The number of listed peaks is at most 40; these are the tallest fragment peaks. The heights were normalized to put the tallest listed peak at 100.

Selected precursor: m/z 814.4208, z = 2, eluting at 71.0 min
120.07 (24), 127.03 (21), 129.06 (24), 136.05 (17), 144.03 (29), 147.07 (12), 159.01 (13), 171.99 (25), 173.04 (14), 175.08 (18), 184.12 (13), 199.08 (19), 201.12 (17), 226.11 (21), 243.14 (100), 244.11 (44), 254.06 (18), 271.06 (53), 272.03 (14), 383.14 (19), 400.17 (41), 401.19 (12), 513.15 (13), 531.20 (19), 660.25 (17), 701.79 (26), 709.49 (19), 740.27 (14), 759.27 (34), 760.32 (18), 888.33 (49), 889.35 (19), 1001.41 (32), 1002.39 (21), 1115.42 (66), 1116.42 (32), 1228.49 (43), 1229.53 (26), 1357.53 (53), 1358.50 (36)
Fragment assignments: 144.03 is a1, 171.99 is b1, 175.08 is y1, 243.14 is a2, 254.06 is b2-NH3, 271.06 is b2, 383.14 is b3-NH3, 400.17 is b3, 401.19 is b3 isotope, 513.15 is b4, 531.20 is y4, 660.25 is y5, 740.27 is b6, 759.27 is y6, 760.32 is y6 isotope, 888.33 is y7, 889.35 is y7 isotope, 1001.41 is y8, 1002.39 is y8 isotope, 1115.42 is y9, 1116.42 is y9 isotope, 1228.49 is y10, 1229.53 is y10 isotope, 1357.53 is y11, 1358.50 is y11 isotope
Ranked matches:
1. (+57.02)-NVELNLEVENLER (prob. 80%)
2. anything else (prob. 20%)
Measured neutral mass: 1626.827 Da

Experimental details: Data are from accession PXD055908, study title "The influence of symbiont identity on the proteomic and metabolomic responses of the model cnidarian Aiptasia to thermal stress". This one is from Exaiptasia diaphana. Conditions of this sample: material: host tissue fraction (symbionts removed). The protease used was trypsin. The spectra come from Orbitrap Fusion Lumos, and fragmentation was by HCD. Fragment tolerance: 0.5 m/z.